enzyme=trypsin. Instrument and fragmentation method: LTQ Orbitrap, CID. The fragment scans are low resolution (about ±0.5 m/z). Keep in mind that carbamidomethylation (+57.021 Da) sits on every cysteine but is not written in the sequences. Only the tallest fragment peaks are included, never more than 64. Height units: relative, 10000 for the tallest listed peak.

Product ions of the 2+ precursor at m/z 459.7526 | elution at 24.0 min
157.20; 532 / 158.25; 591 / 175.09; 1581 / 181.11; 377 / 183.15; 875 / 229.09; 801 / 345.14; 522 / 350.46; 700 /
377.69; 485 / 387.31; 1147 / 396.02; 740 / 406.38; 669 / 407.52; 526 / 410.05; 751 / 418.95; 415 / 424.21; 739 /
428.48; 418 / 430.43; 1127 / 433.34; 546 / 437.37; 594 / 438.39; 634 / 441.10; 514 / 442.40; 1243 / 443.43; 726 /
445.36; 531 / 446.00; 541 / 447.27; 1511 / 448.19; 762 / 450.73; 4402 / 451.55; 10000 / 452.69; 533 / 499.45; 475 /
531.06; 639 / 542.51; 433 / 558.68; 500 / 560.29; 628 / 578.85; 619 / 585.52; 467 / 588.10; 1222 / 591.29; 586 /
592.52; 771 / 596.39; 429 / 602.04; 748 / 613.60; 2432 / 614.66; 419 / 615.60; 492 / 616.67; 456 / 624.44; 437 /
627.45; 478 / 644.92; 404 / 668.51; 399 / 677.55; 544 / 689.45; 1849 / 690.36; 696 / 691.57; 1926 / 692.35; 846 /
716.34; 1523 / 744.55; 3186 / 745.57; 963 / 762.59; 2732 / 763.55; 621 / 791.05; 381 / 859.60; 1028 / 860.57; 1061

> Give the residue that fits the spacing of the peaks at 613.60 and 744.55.
The observed gap, 130.95, agrees with the residue mass of methionine (M), 131.04.

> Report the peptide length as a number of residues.
It has 8 residues.

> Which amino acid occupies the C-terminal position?
Arginine (R)

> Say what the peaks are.
mz,ion
592.52,y5
691.57,y6
762.59,y7
542.51,b5
613.60,b6
744.55,b7
158.25,y1-NH3
437.37,b4-H2O
438.39,b4-NH3
585.52,a6
450.73,prec-H2O 2+
614.66,b6 M+1
763.55,y7 M+1

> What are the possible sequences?
1) RAVQSAMR	0.99

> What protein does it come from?
Small ribosomal subunit protein uS3 (rpsC, B5ZYU1, Rhizobium leguminosarum), residues 136 to 143.

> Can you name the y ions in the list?
y5, y6 and y7.